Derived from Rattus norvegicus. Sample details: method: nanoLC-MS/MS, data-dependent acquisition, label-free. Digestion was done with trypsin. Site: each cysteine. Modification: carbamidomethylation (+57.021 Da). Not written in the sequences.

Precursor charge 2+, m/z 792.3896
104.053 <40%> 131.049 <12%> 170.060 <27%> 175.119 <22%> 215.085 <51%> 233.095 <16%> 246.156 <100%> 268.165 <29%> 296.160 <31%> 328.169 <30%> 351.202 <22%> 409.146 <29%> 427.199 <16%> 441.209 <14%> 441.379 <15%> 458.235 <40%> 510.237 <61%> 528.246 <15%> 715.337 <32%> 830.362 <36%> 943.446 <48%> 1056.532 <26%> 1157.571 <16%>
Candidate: [Gln->pyro-Glu]-QAIMTILDQEPDAR, probability 99%
Precursor error: -0.9 ppm
Intensity explained: 82%
Bonds covered: 9 of 13
Protein: Meprin A subunit alpha (Mep1a, Q64230)
Position in protein: 508-521
Measured neutral mass: 1582.765 Da
Assignments: 104.053: imm M, 175.119: y1, 215.085: int MT-H2O, 233.095: int MT, 246.156: y2, 268.165: a3, 296.160: b3, 427.199: b4, 441.209: y4-NH3, 458.235: y4, 510.237: b5-H2O, 528.246: b5, 715.337: y6, 830.362: y7, 943.446: y8, 1056.532: y9, 1157.571: y10